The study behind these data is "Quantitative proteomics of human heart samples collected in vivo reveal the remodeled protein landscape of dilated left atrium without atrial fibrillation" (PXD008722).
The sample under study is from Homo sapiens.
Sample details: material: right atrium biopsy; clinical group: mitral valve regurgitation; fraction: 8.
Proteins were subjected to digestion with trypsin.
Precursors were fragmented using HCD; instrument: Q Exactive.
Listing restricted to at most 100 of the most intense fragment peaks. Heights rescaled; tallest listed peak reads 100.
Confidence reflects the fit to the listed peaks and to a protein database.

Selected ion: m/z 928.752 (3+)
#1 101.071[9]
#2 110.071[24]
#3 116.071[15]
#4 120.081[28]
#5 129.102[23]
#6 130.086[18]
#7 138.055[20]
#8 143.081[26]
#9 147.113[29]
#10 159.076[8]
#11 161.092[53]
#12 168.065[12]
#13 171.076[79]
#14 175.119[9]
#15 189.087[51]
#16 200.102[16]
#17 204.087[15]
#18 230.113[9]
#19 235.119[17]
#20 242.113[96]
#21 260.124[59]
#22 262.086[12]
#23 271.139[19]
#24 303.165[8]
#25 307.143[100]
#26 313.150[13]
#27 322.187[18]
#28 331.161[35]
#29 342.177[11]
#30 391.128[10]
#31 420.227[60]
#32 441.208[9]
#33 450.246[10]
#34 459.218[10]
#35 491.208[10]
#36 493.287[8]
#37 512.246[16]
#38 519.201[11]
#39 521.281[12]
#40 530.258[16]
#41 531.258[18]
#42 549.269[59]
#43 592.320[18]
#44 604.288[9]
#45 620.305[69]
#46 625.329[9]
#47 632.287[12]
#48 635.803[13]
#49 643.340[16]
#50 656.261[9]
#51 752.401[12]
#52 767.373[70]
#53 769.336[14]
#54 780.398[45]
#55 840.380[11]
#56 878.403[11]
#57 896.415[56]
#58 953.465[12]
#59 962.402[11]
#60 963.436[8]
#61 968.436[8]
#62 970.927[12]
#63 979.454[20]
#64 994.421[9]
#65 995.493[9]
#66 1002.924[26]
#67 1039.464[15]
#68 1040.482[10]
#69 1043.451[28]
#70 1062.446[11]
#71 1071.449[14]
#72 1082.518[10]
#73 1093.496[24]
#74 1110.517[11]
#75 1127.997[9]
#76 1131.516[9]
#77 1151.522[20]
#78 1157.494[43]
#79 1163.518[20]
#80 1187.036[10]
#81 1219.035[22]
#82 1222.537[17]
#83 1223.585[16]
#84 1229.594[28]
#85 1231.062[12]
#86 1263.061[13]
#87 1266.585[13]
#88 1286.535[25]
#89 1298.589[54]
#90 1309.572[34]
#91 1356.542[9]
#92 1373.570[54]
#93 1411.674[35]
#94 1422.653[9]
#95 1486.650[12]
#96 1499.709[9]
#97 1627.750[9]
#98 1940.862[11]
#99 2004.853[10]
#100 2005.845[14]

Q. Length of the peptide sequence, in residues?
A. It has 25 residues.

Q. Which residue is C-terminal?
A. Lysine [K].

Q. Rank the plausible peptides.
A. TSAAQAIHPGC[Carbamidomethyl]GFLSENM[Oxidation]EFAELC[Carbamidomethyl]K
Probability correct: 99%

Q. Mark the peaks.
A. 101.071 imm. Q, 110.071 imm. H, 120.081 imm. F, 129.102 y_1-H2O, 130.086 y_1-NH3, 143.081 int(AA), 147.113 y_1, 159.076 int(SA), 161.092 a_2, 171.076 b_2-H2O, 189.087 b_2, 200.102 int(AQ), 230.113 int(SAA), 235.119 int(HP), 242.113 b_3-H2O, 260.124 b_3, 262.086 int(NM[Oxidation]), 271.139 int(AAQ), 303.165 a_4, 307.143 y_2, 313.150 b_4-H2O, 322.187 int(AIH), 331.161 b_4, 342.177 int(AAQA), 391.128 int(ENM[Oxidation]), 420.227 y_3, 441.208 b_5-H2O, 450.246 int(QAIH), 459.218 b_5, 512.246 b_6-H2O, 519.201 int(PGC[Carbamidomethyl]GF), 530.258 b_6, 531.258 y_4-H2O, 549.269 y_4, 620.305 y_5, 625.329 b_7-H2O, 632.287 int(PGC[Carbamidomethyl]GFL), 643.340 b_7, 752.401 a_8, 767.373 y_6, 780.398 b_8, 878.403 y_7-H2O, 896.415 y_7, 970.927 y_17-CH4SO++, 979.454 y_8-CH4SO, 994.421 y_17-NH3++, 1002.924 y_17++, 1043.451 y_8, 1062.446 y_18-H2O++, 1071.449 y_18++, 1093.496 y_9-CH4SO, 1127.997 y_19++, 1131.516 y_20-CH4SO++, 1151.522 b_12, 1157.494 y_9, 1163.518 y_20++, 1219.035 y_21-NH3++, 1222.537 y_10-CH4SO, 1231.062 y_22-CH4SO++, 1263.061 y_22++, 1286.535 y_10, 1298.589 b_13, 1309.572 y_11-CH4SO, 1356.542 y_11-NH3, 1373.570 y_11, 1411.674 b_14, 1422.653 y_12-CH4SO, 1486.650 y_12, 1627.750 b_16, 2004.853 y_17, 2005.845 y_17 M+1

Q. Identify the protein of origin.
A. Methylcrotonoyl-CoA carboxylase subunit alpha, mitochondrial (MCCC1, Q96RQ3), residues 119 to 143.

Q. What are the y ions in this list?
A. y1, y2, y3, y4, y5, y6, y7, y8, y9, y10, y11, y12, y17, y18, y19, y20 and y22.

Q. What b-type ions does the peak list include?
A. b2, b3, b4, b5, b6, b7, b8, b12, b13, b14 and b16.